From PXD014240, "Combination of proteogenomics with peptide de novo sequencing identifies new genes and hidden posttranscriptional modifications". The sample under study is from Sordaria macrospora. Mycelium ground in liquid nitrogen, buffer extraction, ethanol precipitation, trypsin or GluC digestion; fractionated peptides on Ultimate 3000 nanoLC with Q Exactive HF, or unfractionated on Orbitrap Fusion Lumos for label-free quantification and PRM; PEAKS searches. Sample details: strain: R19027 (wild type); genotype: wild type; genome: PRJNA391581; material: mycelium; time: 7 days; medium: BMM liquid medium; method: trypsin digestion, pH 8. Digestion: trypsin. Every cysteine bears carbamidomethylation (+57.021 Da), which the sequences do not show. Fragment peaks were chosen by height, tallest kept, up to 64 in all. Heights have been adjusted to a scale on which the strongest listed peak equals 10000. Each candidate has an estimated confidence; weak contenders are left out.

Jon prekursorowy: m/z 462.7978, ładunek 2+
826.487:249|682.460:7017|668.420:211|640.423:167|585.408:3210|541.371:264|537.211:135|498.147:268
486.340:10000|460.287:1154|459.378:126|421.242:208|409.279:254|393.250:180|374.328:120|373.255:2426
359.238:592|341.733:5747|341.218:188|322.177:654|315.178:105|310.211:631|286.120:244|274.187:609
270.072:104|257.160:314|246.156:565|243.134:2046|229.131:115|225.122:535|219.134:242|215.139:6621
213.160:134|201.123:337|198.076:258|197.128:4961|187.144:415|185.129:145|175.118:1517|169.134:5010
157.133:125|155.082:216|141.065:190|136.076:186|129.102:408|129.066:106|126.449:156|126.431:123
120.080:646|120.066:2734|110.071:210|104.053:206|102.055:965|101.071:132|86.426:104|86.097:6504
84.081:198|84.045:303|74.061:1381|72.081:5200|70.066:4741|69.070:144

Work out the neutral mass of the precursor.
In daltons, 923.581, from (m/z − 1.00728) × 2.

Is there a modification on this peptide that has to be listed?
None.

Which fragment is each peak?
[(70.066, "imm P"), (72.081, "imm V"), (84.045, "imm E-18"), (86.097, "imm L/I"), (102.055, "a1"), (169.134, "int(PV-28)"), (175.118, "y1"), (197.128, "int(PV)"), (213.160, "int(VI)"), (215.139, "a2"), (225.122, "b2-18"), (243.134, "b2"), (257.160, "y2-17"), (274.187, "y2"), (310.211, "int(LPV)"), (322.177, "b3-18"), (341.733, "y6^2"), (373.255, "y3"), (409.279, "int(PVIV)"), (421.242, "b4-18"), (486.340, "y4"), (585.408, "y5"), (682.460, "y6")]

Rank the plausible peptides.
ELPVIVVR (99%)

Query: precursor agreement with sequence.
The error is +0.7 ppm relative to the theoretical m/z of 462.7975.

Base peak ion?
The ion y4 gives the peak at m/z 486.340; it corresponds to the last 4 residues (IVVR), charge 1+.

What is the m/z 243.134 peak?
The ion at m/z 243.134 is b2, corresponding to the first 2 residues (EL), charge 1+.